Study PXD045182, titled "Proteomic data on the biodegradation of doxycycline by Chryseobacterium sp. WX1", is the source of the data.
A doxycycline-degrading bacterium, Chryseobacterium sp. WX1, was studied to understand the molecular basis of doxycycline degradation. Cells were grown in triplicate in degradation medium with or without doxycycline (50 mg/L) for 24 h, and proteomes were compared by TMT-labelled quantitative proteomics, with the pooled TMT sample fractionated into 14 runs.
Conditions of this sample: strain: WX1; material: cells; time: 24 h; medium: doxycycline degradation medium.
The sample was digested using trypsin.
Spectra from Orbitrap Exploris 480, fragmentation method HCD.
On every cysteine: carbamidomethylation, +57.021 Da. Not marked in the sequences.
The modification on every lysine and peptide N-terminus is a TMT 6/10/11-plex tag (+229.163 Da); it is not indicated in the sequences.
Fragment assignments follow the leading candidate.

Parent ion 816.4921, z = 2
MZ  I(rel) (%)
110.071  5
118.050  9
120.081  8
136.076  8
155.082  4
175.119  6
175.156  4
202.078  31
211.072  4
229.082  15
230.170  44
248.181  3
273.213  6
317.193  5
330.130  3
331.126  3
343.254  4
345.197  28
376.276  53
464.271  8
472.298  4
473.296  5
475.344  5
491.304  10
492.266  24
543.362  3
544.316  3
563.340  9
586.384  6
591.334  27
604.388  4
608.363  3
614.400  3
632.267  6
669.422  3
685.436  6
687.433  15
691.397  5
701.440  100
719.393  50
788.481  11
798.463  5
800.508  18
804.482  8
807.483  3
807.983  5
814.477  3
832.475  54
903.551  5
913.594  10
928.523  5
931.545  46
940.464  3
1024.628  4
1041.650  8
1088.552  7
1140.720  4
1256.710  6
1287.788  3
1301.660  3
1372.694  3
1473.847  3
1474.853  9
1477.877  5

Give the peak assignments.
- 120.08: F immonium
- 230.17: intact tag
- 345.20: b(1)
- 376.28: y(1)
- 464.27: a(2)
- 473.30: y(2)-18
- 491.30: y(2)
- 492.27: b(2)
- 563.34: a(3)
- 591.33: b(3)
- 604.39: y(3)
- 691.40: a(4)
- 701.44: y(4)
- 719.39: b(4)
- 800.51: y(5)
- 804.48: a(5)
- 807.48: p-18^2+
- 807.98: p-17^2+
- 832.48: b(5)
- 903.55: a(6)
- 913.59: y(6)
- 931.55: b(6)
- 1024.63: y(7)-17
- 1041.65: y(7)
- 1140.72: y(8)
- 1256.71: b(9)
- 1287.79: y(9)

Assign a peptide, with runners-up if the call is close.
1. DFVQLVPLDK (99%)